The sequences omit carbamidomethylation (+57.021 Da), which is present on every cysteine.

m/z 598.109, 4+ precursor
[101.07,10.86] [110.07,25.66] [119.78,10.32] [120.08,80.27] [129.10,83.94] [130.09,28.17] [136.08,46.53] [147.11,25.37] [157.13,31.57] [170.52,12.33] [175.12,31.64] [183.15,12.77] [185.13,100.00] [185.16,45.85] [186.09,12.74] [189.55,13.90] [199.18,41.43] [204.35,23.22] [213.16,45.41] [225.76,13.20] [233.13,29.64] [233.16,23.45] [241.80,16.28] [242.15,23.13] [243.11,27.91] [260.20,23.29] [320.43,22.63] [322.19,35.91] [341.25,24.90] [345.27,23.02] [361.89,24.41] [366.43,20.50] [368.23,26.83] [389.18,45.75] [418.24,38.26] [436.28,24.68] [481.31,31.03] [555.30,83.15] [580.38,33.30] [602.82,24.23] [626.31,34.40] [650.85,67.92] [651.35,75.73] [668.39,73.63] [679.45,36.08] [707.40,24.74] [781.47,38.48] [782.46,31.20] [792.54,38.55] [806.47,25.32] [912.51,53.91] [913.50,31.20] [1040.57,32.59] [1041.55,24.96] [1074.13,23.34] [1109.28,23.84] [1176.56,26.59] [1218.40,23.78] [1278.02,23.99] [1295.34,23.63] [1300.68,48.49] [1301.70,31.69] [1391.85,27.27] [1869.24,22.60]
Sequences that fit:
* LAIPAAKLVVLPYQMLLHAATR (high)
Monoisotopic mass: 2388.4079 Da
Matched intensity: 44%
Bonds covered: 10 of 21
Annotation: [(175.12, "y1"), (418.24, "y4"), (555.30, "y5"), (668.39, "y6"), (781.47, "y7"), (912.51, "y8"), (1040.57, "y9"), (1300.68, "y11"), (650.85, "y11^2+"), (707.40, "y12^2+"), (185.13, "b2"), (651.35, "y6-NH3"), (157.13, "a2"), (322.19, "int(LHA)"), (368.23, "int(PAAK)"), (389.18, "int(PYQ)"), (481.31, "int(PAAKL)"), (580.38, "int(PAAKLV)"), (101.07, "imm Q"), (110.07, "imm H"), (136.08, "imm Y")]

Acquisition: Fragmentation mode: HCD. Sample: chemically synthesised peptides.